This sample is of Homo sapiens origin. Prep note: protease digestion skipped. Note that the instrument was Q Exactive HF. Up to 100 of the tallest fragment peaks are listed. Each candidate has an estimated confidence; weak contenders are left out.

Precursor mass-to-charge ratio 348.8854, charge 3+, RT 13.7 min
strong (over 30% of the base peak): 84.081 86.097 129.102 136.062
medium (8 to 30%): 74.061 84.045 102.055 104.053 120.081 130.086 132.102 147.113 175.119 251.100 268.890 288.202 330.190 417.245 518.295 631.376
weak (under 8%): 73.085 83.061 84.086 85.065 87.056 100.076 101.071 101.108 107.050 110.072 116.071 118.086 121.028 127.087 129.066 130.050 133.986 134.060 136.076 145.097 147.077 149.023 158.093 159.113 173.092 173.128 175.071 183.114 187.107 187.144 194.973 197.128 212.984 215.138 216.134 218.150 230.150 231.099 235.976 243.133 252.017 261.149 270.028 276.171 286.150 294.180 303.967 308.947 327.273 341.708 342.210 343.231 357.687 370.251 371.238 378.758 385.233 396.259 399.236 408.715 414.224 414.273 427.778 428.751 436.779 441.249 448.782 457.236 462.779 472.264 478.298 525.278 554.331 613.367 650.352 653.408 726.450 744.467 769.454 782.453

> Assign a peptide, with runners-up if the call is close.
ATKILTELR
How sure: 0.99
Alternative assignments: nothing close

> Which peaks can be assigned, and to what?
ion	m/z
imm T	74.061
imm E-H2O	84.045
imm K-NH3	84.081
imm L/I	86.097
imm K	101.108
imm E	102.055
a2	145.097
y1-NH3	158.093
b2	173.092
y1	175.119
y2	288.202
TKI internal	343.231
b4-H2O	396.259
y3-H2O	399.236
b4	414.273
y3	417.245
y7-H2O^2+	427.778
y7^2+	436.779
y8-H2O^2+	478.298
y4	518.295
y5-H2O	613.367
y5	631.376
y6-H2O	726.450
y6	744.467

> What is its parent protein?
MAP7 domain-containing protein 3 (MAP7D3, Q8IWC1), residues 599 to 607.

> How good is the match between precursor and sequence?
Since the calculated m/z is 348.8852, the error works out to +0.5 ppm.